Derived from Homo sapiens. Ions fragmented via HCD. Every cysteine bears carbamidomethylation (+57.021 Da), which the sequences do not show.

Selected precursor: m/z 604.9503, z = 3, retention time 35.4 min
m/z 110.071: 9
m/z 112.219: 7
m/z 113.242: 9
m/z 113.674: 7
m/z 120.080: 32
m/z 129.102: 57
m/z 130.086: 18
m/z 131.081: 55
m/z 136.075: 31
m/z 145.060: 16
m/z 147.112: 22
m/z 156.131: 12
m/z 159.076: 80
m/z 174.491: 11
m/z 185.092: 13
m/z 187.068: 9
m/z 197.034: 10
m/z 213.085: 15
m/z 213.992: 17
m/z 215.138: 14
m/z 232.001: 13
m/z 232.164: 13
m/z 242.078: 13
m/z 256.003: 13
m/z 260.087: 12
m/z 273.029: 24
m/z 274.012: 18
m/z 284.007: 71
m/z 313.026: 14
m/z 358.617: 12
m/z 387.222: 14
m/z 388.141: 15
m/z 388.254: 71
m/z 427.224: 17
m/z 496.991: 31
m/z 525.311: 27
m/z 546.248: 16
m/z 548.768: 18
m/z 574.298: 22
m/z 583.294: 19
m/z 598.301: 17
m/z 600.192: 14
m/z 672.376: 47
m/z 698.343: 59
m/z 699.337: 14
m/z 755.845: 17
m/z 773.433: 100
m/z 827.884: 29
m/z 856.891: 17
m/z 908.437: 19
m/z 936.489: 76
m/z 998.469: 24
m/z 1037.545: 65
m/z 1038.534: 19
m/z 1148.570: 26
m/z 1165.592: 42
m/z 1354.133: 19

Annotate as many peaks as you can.
147.11 = y(1) +K; 388.25 = y(4) +GAL; 525.31 = y(5) +H; 672.38 = y(6) +F; 773.43 = y(7) +T; 387.22 = y(7)²⁺; 936.49 = y(8) +Y; 1037.55 = y(9) +T; 1165.59 = y(10) +Q; 583.29 = y(10)²⁺; 698.34 = y(12)²⁺ +TE; 827.88 = y(15)²⁺ +SGD; 159.08 = b(2) +TG; 129.10 = y(1)-H2O; 130.09 = y(1)-NH3; 1148.57 = y(10)-NH3; 574.30 = y(10)-H2O²⁺; 131.08 = a(2); 145.06 = internal GS; 242.08 = internal SGD-H2O; 260.09 = internal SGD; 110.07 = imm H; 120.08 = imm F; 136.08 = imm Y

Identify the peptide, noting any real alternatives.
- TGSGDTEQTYTFHGALK [firm, 99%]

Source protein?
Transmembrane protein 72 (TMEM72, A0PK05), residues 160 to 176.

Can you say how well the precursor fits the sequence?
Taking 604.9515 as the calculated m/z, the error equals -1.9 ppm.

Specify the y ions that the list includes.
y1, y4, y5, y6, y7, y8, y9, y10, y12 and y15.